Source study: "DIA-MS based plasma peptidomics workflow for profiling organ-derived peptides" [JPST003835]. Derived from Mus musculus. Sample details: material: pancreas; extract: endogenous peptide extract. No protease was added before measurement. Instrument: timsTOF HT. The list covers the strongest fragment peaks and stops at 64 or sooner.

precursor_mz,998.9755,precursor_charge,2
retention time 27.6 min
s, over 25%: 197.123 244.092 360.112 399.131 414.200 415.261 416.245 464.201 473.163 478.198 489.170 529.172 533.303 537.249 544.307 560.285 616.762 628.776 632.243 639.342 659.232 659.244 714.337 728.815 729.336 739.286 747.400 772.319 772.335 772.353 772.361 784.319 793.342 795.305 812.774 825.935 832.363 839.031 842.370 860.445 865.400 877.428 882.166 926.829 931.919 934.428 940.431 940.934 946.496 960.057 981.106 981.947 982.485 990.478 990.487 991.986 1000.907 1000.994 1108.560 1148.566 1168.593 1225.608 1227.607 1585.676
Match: DQNDWIGPPNNNGVTKEV [good]
PTMs: none
Theoretical neutral mass: 1995.9286 Da
Share of listed intensity explained: 19%
Order not fixed by the main ion series: D1-Q2, N3-D4, P8-N10, N11-E17
Marked peaks: 244.092 b2+, 473.163 b4+, 659.244 b5+, 772.319 b6+, 860.445 y8+, 877.428 y16++, 931.919 b17-NH3++, 940.431 b17++, 1168.593 y11+, 1225.608 y12+